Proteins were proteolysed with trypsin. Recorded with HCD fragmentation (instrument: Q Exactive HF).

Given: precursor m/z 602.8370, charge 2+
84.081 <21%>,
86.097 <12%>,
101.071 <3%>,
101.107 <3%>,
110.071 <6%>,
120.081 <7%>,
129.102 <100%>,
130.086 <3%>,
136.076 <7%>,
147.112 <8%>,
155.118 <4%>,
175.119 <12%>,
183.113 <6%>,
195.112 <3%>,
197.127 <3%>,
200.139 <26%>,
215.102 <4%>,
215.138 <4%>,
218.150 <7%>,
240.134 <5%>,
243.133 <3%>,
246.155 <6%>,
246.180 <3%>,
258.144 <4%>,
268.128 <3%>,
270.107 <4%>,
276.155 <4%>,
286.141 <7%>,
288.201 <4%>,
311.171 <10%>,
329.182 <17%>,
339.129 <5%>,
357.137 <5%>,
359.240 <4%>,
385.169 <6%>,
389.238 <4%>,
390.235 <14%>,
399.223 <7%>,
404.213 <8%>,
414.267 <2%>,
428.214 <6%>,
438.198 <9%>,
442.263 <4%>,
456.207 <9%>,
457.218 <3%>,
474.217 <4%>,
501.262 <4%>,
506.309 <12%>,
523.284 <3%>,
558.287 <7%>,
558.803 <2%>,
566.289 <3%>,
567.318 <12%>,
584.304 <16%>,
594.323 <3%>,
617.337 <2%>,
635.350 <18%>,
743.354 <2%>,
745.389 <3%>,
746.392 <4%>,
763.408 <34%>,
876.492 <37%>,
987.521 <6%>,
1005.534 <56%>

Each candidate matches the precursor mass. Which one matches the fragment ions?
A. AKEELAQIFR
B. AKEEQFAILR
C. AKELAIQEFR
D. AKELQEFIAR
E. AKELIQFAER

Answer: D, AKELQEFIAR.

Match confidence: firm, 99%
Labelled peaks: immonium K-NH3 at 84.081, immonium L/I at 86.097, immonium Q at 101.071, immonium K at 101.107, immonium F at 120.081, y1 at 175.119, b2-NH3 at 183.113, b2 at 200.139, int EL-CO at 215.138, int KE-H2O at 240.134, int EL at 243.133, y2 at 246.155, int KE at 258.144, b3-H2O at 311.171, b3 at 329.182, y3 at 359.240, a4 at 414.267, b4 at 442.263, y4 at 506.309, y9-NH3²⁺ at 558.803, y9²⁺ at 567.318, prec-NH3²⁺ at 594.323, y5-H2O at 617.337, y5 at 635.350, y6 at 763.408, y7 at 876.492, y8-H2O at 987.521, y8 at 1005.534